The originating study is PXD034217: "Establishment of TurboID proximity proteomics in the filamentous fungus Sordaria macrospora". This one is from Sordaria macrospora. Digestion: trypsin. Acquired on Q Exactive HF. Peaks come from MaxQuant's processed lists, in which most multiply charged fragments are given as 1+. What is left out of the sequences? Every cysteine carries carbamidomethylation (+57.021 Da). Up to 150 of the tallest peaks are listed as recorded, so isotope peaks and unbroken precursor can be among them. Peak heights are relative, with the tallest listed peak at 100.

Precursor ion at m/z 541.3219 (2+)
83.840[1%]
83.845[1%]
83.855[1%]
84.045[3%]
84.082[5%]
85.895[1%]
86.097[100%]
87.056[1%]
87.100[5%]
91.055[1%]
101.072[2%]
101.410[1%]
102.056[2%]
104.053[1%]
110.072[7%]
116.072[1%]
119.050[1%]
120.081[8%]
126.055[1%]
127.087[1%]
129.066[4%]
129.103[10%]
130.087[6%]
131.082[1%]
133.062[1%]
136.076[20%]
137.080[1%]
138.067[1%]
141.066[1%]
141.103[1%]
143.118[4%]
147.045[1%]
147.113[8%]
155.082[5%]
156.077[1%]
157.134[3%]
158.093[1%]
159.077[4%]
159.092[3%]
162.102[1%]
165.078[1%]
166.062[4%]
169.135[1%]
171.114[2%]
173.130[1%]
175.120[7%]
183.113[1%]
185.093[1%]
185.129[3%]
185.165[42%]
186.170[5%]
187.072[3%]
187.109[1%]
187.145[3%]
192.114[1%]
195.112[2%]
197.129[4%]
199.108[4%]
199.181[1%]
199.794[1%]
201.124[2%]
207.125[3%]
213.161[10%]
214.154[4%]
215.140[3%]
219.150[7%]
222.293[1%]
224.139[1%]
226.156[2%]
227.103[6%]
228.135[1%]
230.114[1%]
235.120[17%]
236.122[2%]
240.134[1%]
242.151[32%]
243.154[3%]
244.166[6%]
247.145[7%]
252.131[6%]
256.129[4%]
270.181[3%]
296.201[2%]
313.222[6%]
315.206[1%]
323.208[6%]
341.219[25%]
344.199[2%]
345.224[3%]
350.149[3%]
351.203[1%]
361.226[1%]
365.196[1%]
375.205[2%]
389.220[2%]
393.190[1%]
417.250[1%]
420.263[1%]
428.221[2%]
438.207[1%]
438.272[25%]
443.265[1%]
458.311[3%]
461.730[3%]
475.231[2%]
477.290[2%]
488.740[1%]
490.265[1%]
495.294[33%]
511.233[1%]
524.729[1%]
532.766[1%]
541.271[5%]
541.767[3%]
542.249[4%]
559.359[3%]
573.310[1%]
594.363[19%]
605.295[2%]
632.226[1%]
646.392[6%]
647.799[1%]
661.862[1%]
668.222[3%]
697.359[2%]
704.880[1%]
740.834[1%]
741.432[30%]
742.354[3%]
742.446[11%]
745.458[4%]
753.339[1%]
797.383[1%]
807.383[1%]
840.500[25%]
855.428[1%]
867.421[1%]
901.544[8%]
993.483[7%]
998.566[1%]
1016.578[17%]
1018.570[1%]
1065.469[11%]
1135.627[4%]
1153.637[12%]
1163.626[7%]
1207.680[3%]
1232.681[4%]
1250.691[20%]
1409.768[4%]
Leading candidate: AGIVFVGPPPK (0.99)
Elemental formula: C53H84N12O12; Intensity explained: 58%; Protein match: Uncharacterized protein (SMACR_01282, A0A8S8ZXI4); Taxon: Sordaria macrospora; Specificity: one end was not made by the enzyme
Peak assignments: {"84.082": "imm. K-NH3", "86.097": "imm. L/I", "87.100": "imm. L/I isotope", "101.072": "a2", "120.081": "imm. F", "127.087": "int. GP-CO", "129.066": "b2", "129.103": "y1-H2O", "130.087": "y1-NH3", "143.118": "int. GI-CO", "147.113": "y1", "155.082": "int. GP", "171.114": "int. GI", "185.165": "int. IV-CO", "186.170": "int. IV-CO isotope", "195.112": "int. PP", "213.161": "int. IV", "214.154": "a3", "219.150": "int. VF-CO", "224.139": "b3-H2O", "226.156": "y2-H2O", "242.151": "b3", "243.154": "b3 isotope", "244.166": "y2", "247.145": "int. VF", "270.181": "int. GIV", "313.222": "a4", "323.208": "b4-H2O", "341.219": "b4", "351.203": "int. VGPP", "417.250": "int. GIVF", "420.263": "y4-H2O", "438.272": "y4", "495.294": "y5", "594.363": "y6", "741.432": "b8", "840.500": "y8"}